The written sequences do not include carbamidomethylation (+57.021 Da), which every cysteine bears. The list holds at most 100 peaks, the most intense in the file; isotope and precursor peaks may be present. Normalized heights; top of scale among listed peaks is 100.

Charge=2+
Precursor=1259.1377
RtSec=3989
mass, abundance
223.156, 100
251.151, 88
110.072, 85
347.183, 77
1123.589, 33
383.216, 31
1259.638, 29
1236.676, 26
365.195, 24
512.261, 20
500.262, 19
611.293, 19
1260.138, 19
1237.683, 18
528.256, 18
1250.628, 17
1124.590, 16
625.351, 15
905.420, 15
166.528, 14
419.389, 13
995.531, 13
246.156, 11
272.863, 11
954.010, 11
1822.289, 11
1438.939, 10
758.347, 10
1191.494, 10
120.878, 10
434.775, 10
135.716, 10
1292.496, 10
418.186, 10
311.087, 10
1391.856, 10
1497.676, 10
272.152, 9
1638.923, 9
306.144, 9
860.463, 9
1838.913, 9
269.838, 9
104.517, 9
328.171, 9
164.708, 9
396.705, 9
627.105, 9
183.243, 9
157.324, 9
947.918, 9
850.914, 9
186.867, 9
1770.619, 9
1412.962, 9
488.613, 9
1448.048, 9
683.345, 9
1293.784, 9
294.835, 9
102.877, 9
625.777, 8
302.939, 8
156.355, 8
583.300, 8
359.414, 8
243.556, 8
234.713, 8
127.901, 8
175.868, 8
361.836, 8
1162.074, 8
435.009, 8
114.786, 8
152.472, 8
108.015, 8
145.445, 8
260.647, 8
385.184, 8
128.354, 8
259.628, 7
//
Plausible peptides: {"HLNYTEFTQFLQELQLEHAR": "99%"}
Elemental formula: C114H169N31O34
Calculated monoisotopic mass: 2516.2448 Da
Mass error: +6.4 ppm
Share of listed intensity explained: 53%
Organism: Homo sapiens
Residues whose order the peaks leave open: H1-L2, T5-E6, T8-F10, E13-Q15, A19-R20
Peak labels:
- y2, 246.156
- y3, 383.216
- y4, 512.261
- y5, 625.351
- y8, 995.531
- y9, 1123.589
- y10, 1236.676
- b2, 251.151
- b3, 365.195
- b4, 528.256
- b6, 758.347
- b7, 905.420
- b3-18, 347.183
- b5-18, 611.293
- a2, 223.156
- a4, 500.262
- prec-17(2+), 1250.628
- immonium H, 110.072
- y9 isotope, 1124.590
- y10 isotope, 1237.683

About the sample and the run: The sample originates from Homo sapiens. Recorded for this sample: clinical group: histologically normal; time: adult; material: heart; extract: SDS-PAGE gel protein fractionation; method: gel fractionation, LTQ Orbitrap Velos; fraction: 07. Protein digestion was performed with trypsin. For these spectra the fragmentation method was HCD.